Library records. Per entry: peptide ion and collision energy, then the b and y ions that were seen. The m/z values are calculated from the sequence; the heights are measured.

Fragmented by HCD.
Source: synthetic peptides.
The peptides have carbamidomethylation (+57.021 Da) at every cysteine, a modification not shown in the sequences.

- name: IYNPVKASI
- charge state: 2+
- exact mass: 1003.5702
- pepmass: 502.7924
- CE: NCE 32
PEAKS
mz:891.493 ab:15 (y8)
mz:873.483 ab:5 (b8)
mz:728.430 ab:48 (y7)
mz:614.387 ab:100 (y6)
mz:587.319 ab:2 (b5)
mz:517.334 ab:14 (y5)
mz:418.266 ab:53 (y4)
mz:391.198 ab:12 (b3)
mz:364.719 ab:4 (y7²⁺)
mz:307.697 ab:22 (y6²⁺)
mz:277.155 ab:59 (b2)
mz:219.134 ab:9 (y2)
mz:132.102 ab:11 (y1)

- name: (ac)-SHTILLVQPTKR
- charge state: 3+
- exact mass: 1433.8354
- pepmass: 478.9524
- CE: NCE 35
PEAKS
mz:954.609 ab:2 (y8)
mz:841.525 ab:4 (y7)
mz:806.477 ab:2 (b7)
mz:728.441 ab:13 (y6)
mz:707.409 ab:21 (b6)
mz:629.373 ab:23 (y5)
mz:594.325 ab:75 (b5)
mz:501.314 ab:100 (y4)
mz:481.241 ab:41 (b4)
mz:477.808 ab:1 (y8²⁺)
mz:404.262 ab:9 (y3)
mz:368.156 ab:27 (b3)
mz:303.214 ab:3 (y2)
mz:297.666 ab:2 (b5²⁺)
mz:267.109 ab:7 (b2)
mz:251.161 ab:12 (y4²⁺)
mz:175.119 ab:21 (y1)

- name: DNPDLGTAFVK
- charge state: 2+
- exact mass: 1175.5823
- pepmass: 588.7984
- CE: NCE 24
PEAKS
mz:947.520 ab:31 (y9)
mz:850.467 ab:6 (y8)
mz:735.440 ab:7 (y7)
mz:622.356 ab:21 (y6)
mz:565.334 ab:2 (y5)
mz:555.241 ab:2 (b5)
mz:531.285 ab:1 (y10²⁺)
mz:474.263 ab:100 (y9²⁺)
mz:464.287 ab:2 (y4)
mz:442.157 ab:4 (b4)
mz:393.250 ab:1 (y3)
mz:246.181 ab:2 (y2)
mz:230.077 ab:18 (b2)
mz:147.113 ab:3 (y1)

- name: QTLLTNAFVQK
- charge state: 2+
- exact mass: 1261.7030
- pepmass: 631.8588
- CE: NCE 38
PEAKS
mz:1134.652 ab:12 (y10)
mz:1033.604 ab:25 (y9)
mz:920.520 ab:45 (y8)
mz:807.436 ab:100 (y7)
mz:706.388 ab:66 (y6)
mz:592.345 ab:49 (y5)
mz:521.308 ab:75 (y4)
mz:374.240 ab:93 (y3)
mz:343.198 ab:27 (b3)
mz:275.171 ab:98 (y2)
mz:230.114 ab:82 (b2)
mz:147.113 ab:96 (y1)

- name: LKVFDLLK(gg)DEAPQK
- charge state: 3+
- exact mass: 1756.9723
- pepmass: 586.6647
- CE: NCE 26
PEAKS
mz:1386.763 ab:2 (b11)
mz:1270.664 ab:3 (y10)
mz:1155.637 ab:2 (y9)
mz:1071.656 ab:2 (b8)
mz:1042.553 ab:6 (y8)
mz:929.469 ab:33 (y7)
mz:829.518 ab:28 (b7)
mz:822.951 ab:18 (y13²⁺)
mz:806.441 ab:8 (b13²⁺)
mz:758.904 ab:68 (y12²⁺)
mz:742.411 ab:2 (b12²⁺)
mz:716.434 ab:35 (b6)
mz:709.370 ab:25 (y11²⁺)
mz:693.885 ab:14 (b11²⁺)
mz:687.331 ab:92 (y6)
mz:658.366 ab:8 (b10²⁺)
mz:635.836 ab:16 (y10²⁺)
mz:603.350 ab:26 (b5)
mz:593.845 ab:15 (b9²⁺)
mz:578.322 ab:33 (y9²⁺)
mz:572.304 ab:32 (y5)
mz:536.332 ab:38 (b8²⁺)
mz:521.780 ab:39 (y8²⁺)
mz:488.323 ab:11 (b4)
mz:465.238 ab:99 (y7²⁺)
mz:443.261 ab:44 (y4)
mz:415.263 ab:3 (b7²⁺)
mz:372.224 ab:100 (y3)
mz:358.721 ab:4 (b6²⁺)
mz:344.169 ab:1 (y6²⁺)
mz:341.255 ab:22 (b3)
mz:275.171 ab:6 (y2)
mz:242.186 ab:68 (b2)
mz:147.113 ab:28 (y1)